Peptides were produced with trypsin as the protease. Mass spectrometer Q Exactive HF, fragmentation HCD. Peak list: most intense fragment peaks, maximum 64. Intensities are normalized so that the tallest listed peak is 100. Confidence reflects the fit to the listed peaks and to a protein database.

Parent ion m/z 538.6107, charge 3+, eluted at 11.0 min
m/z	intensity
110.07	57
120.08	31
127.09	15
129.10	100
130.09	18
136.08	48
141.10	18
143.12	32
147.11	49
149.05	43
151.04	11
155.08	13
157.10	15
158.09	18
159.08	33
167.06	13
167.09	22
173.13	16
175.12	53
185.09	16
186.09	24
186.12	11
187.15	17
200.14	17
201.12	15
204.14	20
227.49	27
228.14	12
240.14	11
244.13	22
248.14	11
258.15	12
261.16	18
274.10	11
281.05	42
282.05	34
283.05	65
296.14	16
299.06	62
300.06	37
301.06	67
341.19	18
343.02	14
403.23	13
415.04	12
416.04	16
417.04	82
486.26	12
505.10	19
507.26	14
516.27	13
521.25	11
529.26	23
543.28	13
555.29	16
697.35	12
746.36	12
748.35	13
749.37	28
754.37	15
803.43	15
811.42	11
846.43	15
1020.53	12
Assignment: (cam)-THANIGTIGHVDHGK (confidence 65%); else TH(cam)ANIGTIGHVDHGK (confidence 20%)
Labelled peaks under the best match:
110.07,H immonium
129.10,y1-18
130.09,y1-17
147.11,y1
159.08,b1
186.12,y2-18
204.14,y2
296.14,b2
341.19,y3
555.29,y5
749.37,y7
1020.53,y10